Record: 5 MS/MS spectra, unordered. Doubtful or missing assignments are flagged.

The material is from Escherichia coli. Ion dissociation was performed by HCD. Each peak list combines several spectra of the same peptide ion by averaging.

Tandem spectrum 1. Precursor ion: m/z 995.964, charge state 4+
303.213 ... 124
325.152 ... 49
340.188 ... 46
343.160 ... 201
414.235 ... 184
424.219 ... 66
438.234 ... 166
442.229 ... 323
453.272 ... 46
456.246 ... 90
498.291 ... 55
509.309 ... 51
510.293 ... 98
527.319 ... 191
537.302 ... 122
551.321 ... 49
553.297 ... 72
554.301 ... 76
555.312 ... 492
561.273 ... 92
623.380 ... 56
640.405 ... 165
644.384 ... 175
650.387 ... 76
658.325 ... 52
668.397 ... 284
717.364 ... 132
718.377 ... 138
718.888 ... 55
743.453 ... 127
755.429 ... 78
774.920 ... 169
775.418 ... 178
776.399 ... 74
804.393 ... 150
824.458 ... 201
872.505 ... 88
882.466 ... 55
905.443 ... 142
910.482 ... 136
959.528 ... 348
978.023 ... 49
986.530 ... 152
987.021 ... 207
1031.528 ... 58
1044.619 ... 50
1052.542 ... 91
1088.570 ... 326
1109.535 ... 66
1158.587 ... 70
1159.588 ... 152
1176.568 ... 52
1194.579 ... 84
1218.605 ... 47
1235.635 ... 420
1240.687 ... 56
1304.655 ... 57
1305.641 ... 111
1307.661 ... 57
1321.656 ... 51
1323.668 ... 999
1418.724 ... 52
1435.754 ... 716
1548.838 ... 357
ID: N[+0.9840]TDFFGLVDGLNFAVQYQGKN[+0.9840]GNPSGEGFTSGVTNNGR (25%) or NTDFFGLVDGLN[+0.9840]FAVQYQGKN[+0.9840]GNPSGEGFTSGVTNNGR (15%) or NTDFFGLVDGLNFAVQYQGKN[+0.9840]GN[+0.9840]PSGEGFTSGVTNNGR (10%) or N[+0.9840]TDFFGLVDGLN[+0.9840]FAVQYQGKNGNPSGEGFTSGVTNNGR (5%)
Assigned peaks (top candidate):
303.213 ... 124 unassigned
325.152 ... 49 unassigned
340.188 ... 46 unassigned
343.160 ... 201 unassigned
414.235 ... 184 unassigned
424.219 ... 66 unassigned
438.234 ... 166 unassigned
442.229 ... 323 unassigned
453.272 ... 46 unassigned
456.246 ... 90 unassigned
498.291 ... 55 unassigned
509.309 ... 51 unassigned
510.293 ... 98 unassigned
527.319 ... 191 unassigned
537.302 ... 122 unassigned
551.321 ... 49 unassigned
553.297 ... 72 unassigned
554.301 ... 76 unassigned
555.312 ... 492 unassigned
561.273 ... 92 y5
623.380 ... 56 unassigned
640.405 ... 165 unassigned
644.384 ... 175 unassigned
650.387 ... 76 unassigned
658.325 ... 52 unassigned
668.397 ... 284 unassigned
717.364 ... 132 y7
718.377 ... 138 unassigned
718.888 ... 55 unassigned
743.453 ... 127 unassigned
755.429 ... 78 unassigned
774.920 ... 169 unassigned
775.418 ... 178 unassigned
776.399 ... 74 unassigned
804.393 ... 150 y8
824.458 ... 201 unassigned
872.505 ... 88 unassigned
882.466 ... 55 unassigned
905.443 ... 142 y9
910.482 ... 136 unassigned
959.528 ... 348 unassigned
978.023 ... 49 unassigned
986.530 ... 152 unassigned
987.021 ... 207 unassigned
1031.528 ... 58 unassigned
1044.619 ... 50 unassigned
1052.542 ... 91 unassigned
1088.570 ... 326 unassigned
1109.535 ... 66 y11
1158.587 ... 70 unassigned
1159.588 ... 152 unassigned
1176.568 ... 52 unassigned
1194.579 ... 84 unassigned
1218.605 ... 47 unassigned
1235.635 ... 420 unassigned
1240.687 ... 56 unassigned
1304.655 ... 57 unassigned
1305.641 ... 111 unassigned
1307.661 ... 57 unassigned
1321.656 ... 51 unassigned
1323.668 ... 999 unassigned
1418.724 ... 52 unassigned
1435.754 ... 716 unassigned
1548.838 ... 357 unassigned

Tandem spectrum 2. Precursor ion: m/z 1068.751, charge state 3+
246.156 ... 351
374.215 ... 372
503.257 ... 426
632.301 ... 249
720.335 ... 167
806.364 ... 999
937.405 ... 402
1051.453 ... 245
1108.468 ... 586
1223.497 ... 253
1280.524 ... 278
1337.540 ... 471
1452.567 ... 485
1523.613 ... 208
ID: NASNDGSEGM[+15.9949]LGAGTGMDAN[+0.9840]GGN[+0.9840]GNMSSEEQAR (50%) or NASNDGSEGMLGAGTGM[+15.9949]DAN[+0.9840]GGN[+0.9840]GNMSSEEQAR (40%)
Organism: Escherichia coli
Assigned peaks (top candidate):
246.156 ... 351 y2
374.215 ... 372 y3
503.257 ... 426 y4
632.301 ... 249 y5
720.335 ... 167 unassigned
806.364 ... 999 y7
937.405 ... 402 y8
1051.453 ... 245 y9
1108.468 ... 586 y10
1223.497 ... 253 y11
1280.524 ... 278 y12
1337.540 ... 471 y13
1452.567 ... 485 y14
1523.613 ... 208 y15

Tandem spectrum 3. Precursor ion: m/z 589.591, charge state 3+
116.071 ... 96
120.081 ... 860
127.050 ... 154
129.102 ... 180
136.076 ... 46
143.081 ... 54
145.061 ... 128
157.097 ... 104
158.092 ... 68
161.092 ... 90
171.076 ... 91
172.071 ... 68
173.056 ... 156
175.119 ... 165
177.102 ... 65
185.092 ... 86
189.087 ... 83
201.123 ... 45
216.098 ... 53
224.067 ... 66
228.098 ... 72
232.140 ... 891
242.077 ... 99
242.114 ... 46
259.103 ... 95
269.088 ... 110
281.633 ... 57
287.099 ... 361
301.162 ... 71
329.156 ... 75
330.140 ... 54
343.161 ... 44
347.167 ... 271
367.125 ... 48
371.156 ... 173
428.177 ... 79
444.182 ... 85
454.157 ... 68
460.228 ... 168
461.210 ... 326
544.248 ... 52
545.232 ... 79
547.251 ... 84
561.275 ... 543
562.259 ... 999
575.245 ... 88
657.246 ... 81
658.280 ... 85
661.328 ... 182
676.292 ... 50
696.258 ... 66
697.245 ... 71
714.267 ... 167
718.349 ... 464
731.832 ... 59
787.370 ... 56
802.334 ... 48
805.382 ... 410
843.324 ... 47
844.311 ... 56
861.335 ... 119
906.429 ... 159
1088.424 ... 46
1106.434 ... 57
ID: N[+0.9840]GNPSGEGFTSGVTNN[+0.9840]GR (90%) or NGN[+0.9840]PSGEGFTSGVTNN[+0.9840]GR (10%)
PTMs: deamidation on N1 and deamidation on N16; Formula: C70H107N23O31; Organism: Escherichia coli
Assigned peaks (top candidate):
116.071 ... 96 unassigned
120.081 ... 860 imm(F)
127.050 ... 154 unassigned
129.102 ... 180 int GV-CO
136.076 ... 46 unassigned
143.081 ... 54 unassigned
145.061 ... 128 a2
157.097 ... 104 int GV
158.092 ... 68 y1-NH3
161.092 ... 90 int TS-CO
171.076 ... 91 int TS-H2O
172.071 ... 68 int GN
173.056 ... 156 b2
175.119 ... 165 y1
177.102 ... 65 unassigned
185.092 ... 86 int PS
189.087 ... 83 int TS
201.123 ... 45 int VT
216.098 ... 53 int TN
224.067 ... 66 unassigned
228.098 ... 72 unassigned
232.140 ... 891 y2
242.077 ... 99 unassigned
242.114 ... 46 int PSG
259.103 ... 95 a3
269.088 ... 110 b3-H2O
281.633 ... 57 y5^2+
287.099 ... 361 b3
301.162 ... 71 unassigned
329.156 ... 75 y3-H2O
330.140 ... 54 y3-NH3
343.161 ... 44 unassigned
347.167 ... 271 y3
367.125 ... 48 b4-NH3
371.156 ... 173 int PSGE
428.177 ... 79 int PSGEG
444.182 ... 85 y4-NH3
454.157 ... 68 b5-NH3
460.228 ... 168 unassigned
461.210 ... 326 y4
544.248 ... 52 y5-H2O
545.232 ... 79 y5-NH3
547.251 ... 84 y11-NH3^2+
561.275 ... 543 unassigned
562.259 ... 999 y5
575.245 ... 88 int PSGEGF
657.246 ... 81 b7
658.280 ... 85 unassigned
661.328 ... 182 y6
676.292 ... 50 unassigned
696.258 ... 66 b8-H2O
697.245 ... 71 b8-NH3
714.267 ... 167 b8
718.349 ... 464 y7
731.832 ... 59 y15-H2O^2+
787.370 ... 56 y8-H2O
802.334 ... 48 unassigned
805.382 ... 410 y8
843.324 ... 47 b9-H2O
844.311 ... 56 b9-NH3
861.335 ... 119 b9
906.429 ... 159 y9
1088.424 ... 46 b12-H2O
1106.434 ... 57 b12

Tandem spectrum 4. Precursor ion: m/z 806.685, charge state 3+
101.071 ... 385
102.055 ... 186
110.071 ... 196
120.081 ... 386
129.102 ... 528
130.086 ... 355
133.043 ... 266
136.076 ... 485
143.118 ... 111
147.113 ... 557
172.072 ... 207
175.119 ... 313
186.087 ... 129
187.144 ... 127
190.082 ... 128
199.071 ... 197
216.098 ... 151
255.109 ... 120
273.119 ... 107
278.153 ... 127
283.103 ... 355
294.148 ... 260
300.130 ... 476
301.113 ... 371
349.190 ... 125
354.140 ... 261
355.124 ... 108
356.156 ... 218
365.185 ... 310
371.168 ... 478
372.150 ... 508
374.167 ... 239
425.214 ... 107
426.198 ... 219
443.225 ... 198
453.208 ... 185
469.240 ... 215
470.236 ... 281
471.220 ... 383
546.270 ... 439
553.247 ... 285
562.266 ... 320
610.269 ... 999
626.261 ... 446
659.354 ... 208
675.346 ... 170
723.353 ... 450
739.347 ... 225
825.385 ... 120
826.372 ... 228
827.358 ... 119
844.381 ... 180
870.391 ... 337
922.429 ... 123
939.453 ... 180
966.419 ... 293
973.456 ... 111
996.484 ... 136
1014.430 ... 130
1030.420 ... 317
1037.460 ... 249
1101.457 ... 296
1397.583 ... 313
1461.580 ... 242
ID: N[+0.9840]GQAVGTNTIGSSEAC[+57.0215]M[+15.9949]LGGMAM[+15.9949]K (80%) or NGQAVGTN[+0.9840]TIGSSEAC[+57.0215]M[+15.9949]LGGM[+15.9949]AMK (10%) or NGQAVGTN[+0.9840]TIGSSEAC[+57.0215]M[+15.9949]LGGMAM[+15.9949]K (5%)
Assigned peaks (top candidate):
101.071 ... 385 imm(Q)
102.055 ... 186 imm(E)
110.071 ... 196 unassigned
120.081 ... 386 unassigned
129.102 ... 528 y1-H2O
130.086 ... 355 y1-NH3
133.043 ... 266 imm(C(cam))
136.076 ... 485 unassigned
143.118 ... 111 unassigned
147.113 ... 557 y1
172.072 ... 207 unassigned
175.119 ... 313 unassigned
186.087 ... 129 int GQ
187.144 ... 127 unassigned
190.082 ... 128 unassigned
199.071 ... 197 unassigned
216.098 ... 151 int TN
255.109 ... 120 unassigned
273.119 ... 107 a3
278.153 ... 127 unassigned
283.103 ... 355 b3-H2O
294.148 ... 260 y2
300.130 ... 476 unassigned
301.113 ... 371 b3
349.190 ... 125 unassigned
354.140 ... 261 b4-H2O
355.124 ... 108 b4-NH3
356.156 ... 218 unassigned
365.185 ... 310 y3
371.168 ... 478 unassigned
372.150 ... 508 b4
374.167 ... 239 int GTNT
425.214 ... 107 unassigned
426.198 ... 219 unassigned
443.225 ... 198 a5
453.208 ... 185 b5-H2O
469.240 ... 215 unassigned
470.236 ... 281 unassigned
471.220 ... 383 b5
546.270 ... 439 y6-CH4SO
553.247 ... 285 y5
562.266 ... 320 unassigned
610.269 ... 999 y6
626.261 ... 446 unassigned
659.354 ... 208 y7-CH4SO
675.346 ... 170 unassigned
723.353 ... 450 y7
739.347 ... 225 unassigned
825.385 ... 120 unassigned
826.372 ... 228 b9-H2O
827.358 ... 119 b9-NH3
844.381 ... 180 b9
870.391 ... 337 y8
922.429 ... 123 unassigned
939.453 ... 180 b10-H2O
966.419 ... 293 y9-CH4SO
973.456 ... 111 unassigned
996.484 ... 136 b11-H2O
1014.430 ... 130 unassigned
1030.420 ... 317 y9
1037.460 ... 249 y10-CH4SO
1101.457 ... 296 y10
1397.583 ... 313 y14-CH4SO
1461.580 ... 242 y14

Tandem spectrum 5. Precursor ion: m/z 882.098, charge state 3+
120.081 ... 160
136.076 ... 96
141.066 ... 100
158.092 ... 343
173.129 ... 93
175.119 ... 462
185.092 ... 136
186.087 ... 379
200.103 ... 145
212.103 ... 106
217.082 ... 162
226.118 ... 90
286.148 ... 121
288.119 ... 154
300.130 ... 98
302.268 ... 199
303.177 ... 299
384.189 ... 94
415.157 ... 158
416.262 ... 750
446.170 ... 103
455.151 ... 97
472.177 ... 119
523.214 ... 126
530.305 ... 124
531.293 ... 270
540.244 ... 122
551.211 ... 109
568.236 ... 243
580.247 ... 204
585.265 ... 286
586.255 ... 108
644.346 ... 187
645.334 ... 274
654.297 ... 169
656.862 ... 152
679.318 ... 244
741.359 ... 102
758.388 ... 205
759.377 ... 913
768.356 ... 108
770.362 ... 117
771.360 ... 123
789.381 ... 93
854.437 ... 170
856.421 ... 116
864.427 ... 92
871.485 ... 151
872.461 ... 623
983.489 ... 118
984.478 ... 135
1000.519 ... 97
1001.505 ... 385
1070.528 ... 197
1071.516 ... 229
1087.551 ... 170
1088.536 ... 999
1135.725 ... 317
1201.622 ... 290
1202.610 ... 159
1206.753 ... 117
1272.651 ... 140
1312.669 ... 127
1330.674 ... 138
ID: NANDGISLAQTTEGALSEINNN[+0.9840]LQR (45%) or NANDGISLAQTTEGALSEIN[+0.9840]NNLQR (30%) or NANDGISLAQTTEGALSEINN[+0.9840]NLQR (25%)
Assigned peaks (top candidate):
120.081 ... 160 unassigned
136.076 ... 96 unassigned
141.066 ... 100 unassigned
158.092 ... 343 a2
173.129 ... 93 unassigned
175.119 ... 462 y1
185.092 ... 136 unassigned
186.087 ... 379 b2
200.103 ... 145 int AQ
212.103 ... 106 unassigned
217.082 ... 162 int SE
226.118 ... 90 unassigned
286.148 ... 121 y2-NH3
288.119 ... 154 int TEG
300.130 ... 98 b3
302.268 ... 199 unassigned
303.177 ... 299 y2
384.189 ... 94 unassigned
415.157 ... 158 b4
416.262 ... 750 y3
446.170 ... 103 unassigned
455.151 ... 97 b5-NH3
472.177 ... 119 b5
523.214 ... 126 unassigned
530.305 ... 124 unassigned
531.293 ... 270 y4
540.244 ... 122 unassigned
551.211 ... 109 unassigned
568.236 ... 243 b6-NH3
580.247 ... 204 unassigned
585.265 ... 286 b6
586.255 ... 108 unassigned
644.346 ... 187 unassigned
645.334 ... 274 y5
654.297 ... 169 unassigned
656.862 ... 152 unassigned
679.318 ... 244 unassigned
741.359 ... 102 unassigned
758.388 ... 205 unassigned
759.377 ... 913 y6
768.356 ... 108 b8-NH3
770.362 ... 117 unassigned
771.360 ... 123 unassigned
789.381 ... 93 unassigned
854.437 ... 170 unassigned
856.421 ... 116 b9
864.427 ... 92 unassigned
871.485 ... 151 unassigned
872.461 ... 623 y7
983.489 ... 118 y8-H2O
984.478 ... 135 b10
1000.519 ... 97 unassigned
1001.505 ... 385 y8
1070.528 ... 197 y9-H2O
1071.516 ... 229 y9-NH3
1087.551 ... 170 unassigned
1088.536 ... 999 y9
1135.725 ... 317 unassigned
1201.622 ... 290 y10
1202.610 ... 159 y10 iso1
1206.753 ... 117 unassigned
1272.651 ... 140 y11
1312.669 ... 127 unassigned
1330.674 ... 138 unassigned